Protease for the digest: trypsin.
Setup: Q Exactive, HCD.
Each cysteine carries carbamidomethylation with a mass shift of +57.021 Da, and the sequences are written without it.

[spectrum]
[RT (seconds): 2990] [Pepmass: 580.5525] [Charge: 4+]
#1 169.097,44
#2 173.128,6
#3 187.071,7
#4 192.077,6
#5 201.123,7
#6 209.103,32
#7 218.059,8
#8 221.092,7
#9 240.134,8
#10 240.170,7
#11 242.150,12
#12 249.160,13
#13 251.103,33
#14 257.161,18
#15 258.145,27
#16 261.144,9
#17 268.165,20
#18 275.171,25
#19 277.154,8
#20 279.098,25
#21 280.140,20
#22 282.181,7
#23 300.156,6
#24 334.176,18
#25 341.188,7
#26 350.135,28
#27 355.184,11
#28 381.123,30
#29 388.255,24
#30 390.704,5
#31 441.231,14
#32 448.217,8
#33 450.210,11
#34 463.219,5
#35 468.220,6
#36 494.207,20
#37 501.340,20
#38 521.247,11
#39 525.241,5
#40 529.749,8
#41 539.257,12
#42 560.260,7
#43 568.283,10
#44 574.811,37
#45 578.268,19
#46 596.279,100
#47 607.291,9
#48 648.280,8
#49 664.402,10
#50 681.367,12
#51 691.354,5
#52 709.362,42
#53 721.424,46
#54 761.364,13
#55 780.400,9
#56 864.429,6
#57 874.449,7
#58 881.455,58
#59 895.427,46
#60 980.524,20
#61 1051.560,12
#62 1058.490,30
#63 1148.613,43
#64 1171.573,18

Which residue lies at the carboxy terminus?
Lysine, i.e. K.

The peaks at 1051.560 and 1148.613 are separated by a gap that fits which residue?
The distance between the peaks is 97.053, which fits the residue mass of proline (P), 97.053.

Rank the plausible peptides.
#1 AHASTAGLADYLPAVCGYLIQK (0.99)

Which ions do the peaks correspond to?
275.171 (y2), 388.255 (y3), 501.340 (y4), 664.402 (y5), 721.424 (y6), 881.455 (y7), 441.231 (y7(2+)), 980.524 (y8), 1051.560 (y9), 1148.613 (y10), 574.811 (y10(2+)), 209.103 (b2), 280.140 (b3), 468.220 (b5), 539.257 (b6), 596.279 (b7), 709.362 (b8), 355.184 (b8(2+)), 780.400 (b9), 390.704 (b9(2+)), 895.427 (b10), 448.217 (b10(2+)), 1058.490 (b11), 529.749 (b11(2+)), 1171.573 (b12), 257.161 (y2-H2O), 258.145 (y2-NH3), 864.429 (y7-NH3), 450.210 (b5-H2O), 521.247 (b6-H2O), 578.268 (b7-H2O), 691.354 (b8-H2O), 568.283 (a7), 681.367 (a8), 169.097 (int. PA), 187.071 (int. AD), 218.059 (int. CG), 221.092 (int. GY), 242.150 (int. IQ), 249.160 (int. YL-CO), 251.103 (int. DY-CO), 268.165 (int. PAV), 277.154 (int. YL), 279.098 (int. DY), 282.181 (int. LPA), 300.156 (int. LAD), 334.176 (int. GYL), 350.135 (int. ADY), 381.123 (int. CGY), 463.219 (int. LADY), 494.207 (int. CGYL), 648.280 (int. PAVCGY)

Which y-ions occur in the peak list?
y2, y3, y4, y5, y6, y7, y8, y9 and y10.

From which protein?
Phosphoglycerate kinase (pgk, A3DBQ0, Acetivibrio thermocellus), residues 156 to 177.

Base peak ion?
m/z 596.279 is assigned as b7, that is, the first 7 residues (AHASTAG), charge 1+.

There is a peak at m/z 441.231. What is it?
That's y7(2+) at m/z 441.231, in other words the last 7 residues (CGYLIQK), charge 2+.